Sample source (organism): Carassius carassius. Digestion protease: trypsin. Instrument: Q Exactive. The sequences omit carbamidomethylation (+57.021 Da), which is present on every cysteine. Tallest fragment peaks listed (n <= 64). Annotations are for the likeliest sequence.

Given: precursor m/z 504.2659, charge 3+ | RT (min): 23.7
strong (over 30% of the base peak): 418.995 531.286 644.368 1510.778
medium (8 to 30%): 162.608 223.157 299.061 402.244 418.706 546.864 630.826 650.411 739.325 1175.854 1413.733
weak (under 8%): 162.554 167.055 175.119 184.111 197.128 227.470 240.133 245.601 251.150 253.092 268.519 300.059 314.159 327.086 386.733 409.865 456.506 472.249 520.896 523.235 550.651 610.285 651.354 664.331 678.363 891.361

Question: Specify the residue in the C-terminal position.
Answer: Arginine, symbol R.

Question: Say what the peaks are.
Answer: y1 (175.119), a2 (223.157), b2 (251.150), y6++ (386.733), y3 (402.244), y4 (531.286), b5 (610.285), y10++ (630.826), y5 (644.368), y11-H2O++ (678.363), b6 (739.325), p (1510.778)

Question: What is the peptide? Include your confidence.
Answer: HLTEEEKLEINR [0.99]

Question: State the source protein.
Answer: 1-phosphatidylinositol 4,5-bisphosphate phosphodiesterase (LOC113117759, A0A6P6RBB9, Carassius auratus), residues 1099 to 1110 (other genes whose proteins hold it: 1).

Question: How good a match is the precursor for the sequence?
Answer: Expected m/z 504.2669; deviation -1.9 ppm.

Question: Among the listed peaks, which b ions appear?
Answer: b2, b5 and b6.

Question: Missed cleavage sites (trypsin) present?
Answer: n = 1; after K7.